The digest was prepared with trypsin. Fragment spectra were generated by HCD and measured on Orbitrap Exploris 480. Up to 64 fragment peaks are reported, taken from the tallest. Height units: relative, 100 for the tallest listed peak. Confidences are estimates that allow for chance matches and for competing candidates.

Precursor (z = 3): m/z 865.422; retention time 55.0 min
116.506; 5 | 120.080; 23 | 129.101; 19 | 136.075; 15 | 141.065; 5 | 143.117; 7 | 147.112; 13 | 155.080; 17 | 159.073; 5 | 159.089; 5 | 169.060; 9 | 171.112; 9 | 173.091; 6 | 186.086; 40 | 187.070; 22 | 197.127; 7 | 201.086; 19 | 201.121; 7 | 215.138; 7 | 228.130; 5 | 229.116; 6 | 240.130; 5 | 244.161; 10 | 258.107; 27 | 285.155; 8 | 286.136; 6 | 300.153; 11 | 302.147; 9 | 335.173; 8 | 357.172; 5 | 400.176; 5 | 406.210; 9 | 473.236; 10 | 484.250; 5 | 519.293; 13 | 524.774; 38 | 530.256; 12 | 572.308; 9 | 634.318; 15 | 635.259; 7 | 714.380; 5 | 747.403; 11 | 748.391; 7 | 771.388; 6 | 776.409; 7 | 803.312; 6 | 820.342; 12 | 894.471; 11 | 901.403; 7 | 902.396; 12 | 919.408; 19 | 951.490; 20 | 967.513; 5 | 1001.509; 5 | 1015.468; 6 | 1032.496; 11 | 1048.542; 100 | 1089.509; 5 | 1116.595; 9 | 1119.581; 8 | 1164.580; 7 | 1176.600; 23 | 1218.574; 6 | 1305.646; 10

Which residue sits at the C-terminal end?
Lysine [K].

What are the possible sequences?
  ANVDTGDFVIGEAEGAPGFIDLAGMK (99%)

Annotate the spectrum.
147.11	y1 +K
335.17	y3 +GM
406.21	y4 +A
519.29	y5 +L
634.32	y6 +D
747.40	y7 +I
894.47	y8 +F
951.49	y9 +G
1048.54	y10 +P
524.77	y10++
1119.58	y11 +A
1176.60	y12 +G
1305.65	y13 +E
186.09	b2 +AN
285.16	b3 +V
400.18	b4 +D
820.34	b8
919.41	b9 +V
1032.50	b10 +I
1089.51	b11 +G
129.10	y1-H2O
169.06	b2-NH3
803.31	b8-NH3
901.40	b9-H2O
1015.47	b10-NH3
143.12	int. IG-CO
155.08	int. PG
171.11	int. IG
173.09	int. EA-CO
187.07	int. GE
201.09	int. EA
201.12	int. ID-CO
229.12	int. ID
258.11	int. GEA
300.15	int. IGE
302.15	int. PGF
357.17	int. DLAG
530.26	int. PGFID
120.08	immonium F

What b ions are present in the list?
b2, b3, b4, b8, b9, b10 and b11.